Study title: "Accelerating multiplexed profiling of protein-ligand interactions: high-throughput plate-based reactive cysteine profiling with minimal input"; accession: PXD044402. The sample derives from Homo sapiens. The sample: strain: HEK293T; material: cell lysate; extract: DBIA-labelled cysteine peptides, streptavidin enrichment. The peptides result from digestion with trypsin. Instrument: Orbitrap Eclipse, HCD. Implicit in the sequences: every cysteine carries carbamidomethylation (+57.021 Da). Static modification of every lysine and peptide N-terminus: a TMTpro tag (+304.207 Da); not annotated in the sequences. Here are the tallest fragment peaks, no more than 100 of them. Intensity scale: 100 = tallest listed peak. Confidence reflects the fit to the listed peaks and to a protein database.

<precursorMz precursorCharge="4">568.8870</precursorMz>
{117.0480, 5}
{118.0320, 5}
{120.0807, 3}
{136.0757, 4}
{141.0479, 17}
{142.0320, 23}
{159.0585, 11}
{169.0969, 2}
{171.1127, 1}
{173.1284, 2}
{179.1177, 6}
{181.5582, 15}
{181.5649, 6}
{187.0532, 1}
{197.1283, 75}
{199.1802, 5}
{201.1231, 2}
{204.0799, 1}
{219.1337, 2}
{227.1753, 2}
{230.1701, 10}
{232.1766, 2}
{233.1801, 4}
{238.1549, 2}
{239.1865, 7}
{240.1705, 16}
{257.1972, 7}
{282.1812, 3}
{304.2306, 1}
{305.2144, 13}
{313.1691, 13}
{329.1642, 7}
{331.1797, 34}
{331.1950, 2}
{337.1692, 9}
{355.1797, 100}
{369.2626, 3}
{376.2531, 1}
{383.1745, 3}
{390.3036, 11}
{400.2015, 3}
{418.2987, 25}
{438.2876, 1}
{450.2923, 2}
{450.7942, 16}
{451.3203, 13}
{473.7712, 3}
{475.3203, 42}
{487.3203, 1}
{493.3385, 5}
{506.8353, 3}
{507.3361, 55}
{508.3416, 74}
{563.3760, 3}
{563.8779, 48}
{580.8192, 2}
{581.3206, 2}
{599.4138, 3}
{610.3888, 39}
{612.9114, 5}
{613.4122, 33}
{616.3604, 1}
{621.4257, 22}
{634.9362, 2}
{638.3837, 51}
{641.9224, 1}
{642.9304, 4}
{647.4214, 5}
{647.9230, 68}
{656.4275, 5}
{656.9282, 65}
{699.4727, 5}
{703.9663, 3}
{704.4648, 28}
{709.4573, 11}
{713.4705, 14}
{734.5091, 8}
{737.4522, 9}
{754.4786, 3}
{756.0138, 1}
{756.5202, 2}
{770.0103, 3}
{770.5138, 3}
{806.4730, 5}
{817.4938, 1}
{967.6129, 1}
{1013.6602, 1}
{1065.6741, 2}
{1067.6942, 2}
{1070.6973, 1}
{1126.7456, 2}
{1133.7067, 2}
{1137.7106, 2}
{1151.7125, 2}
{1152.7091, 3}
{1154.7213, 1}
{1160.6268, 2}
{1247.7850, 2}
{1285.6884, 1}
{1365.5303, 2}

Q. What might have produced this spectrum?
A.
1. KYILVSLILLGK, secure, 99%

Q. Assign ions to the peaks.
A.
136.0757: Imm-Y
305.2144: cleaved tag
369.2626: b1^2
450.7942: b2^2
451.3203: y1
507.3361: b3^2
508.3416: y2
563.8779: b4^2
613.4122: b5^2
621.4257: y3
647.9230: b6-H2O^2
656.9282: b6^2
704.4648: b7-H2O^2
713.4705: b7^2
734.5091: y4
770.0103: b8^2
770.5138: b8^2 M+1
1013.6602: b3
1126.7456: b4